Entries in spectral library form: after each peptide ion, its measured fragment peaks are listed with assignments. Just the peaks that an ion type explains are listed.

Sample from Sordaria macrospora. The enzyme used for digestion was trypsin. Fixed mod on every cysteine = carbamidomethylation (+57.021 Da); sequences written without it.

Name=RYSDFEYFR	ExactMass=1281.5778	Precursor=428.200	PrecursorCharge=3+
ProductMz, abundance, Ion
102.055, 215, immonium E
112.087, 20, immonium R-NH3
120.081, 780, immonium F
136.076, 182, immonium Y
157.108, 25, y1-H2O
158.092, 41, y1-NH3
175.119, 217, y1
243.130, 18, y3^2+
305.160, 82, y2-NH3
320.172, 59, b2
322.187, 189, y2
389.193, 29, b3-H2O
407.204, 63, b3
468.225, 29, y3-NH3
485.250, 556, y3
504.221, 26, b4-H2O
505.205, 53, b4-NH3
522.230, 1000, b4
596.282, 169, y4-H2O
614.294, 241, y4
641.305, 35, a5
669.298, 232, b5
761.361, 25, y5
770.348, 39, a6
798.345, 76, b6
Match probability: 0.99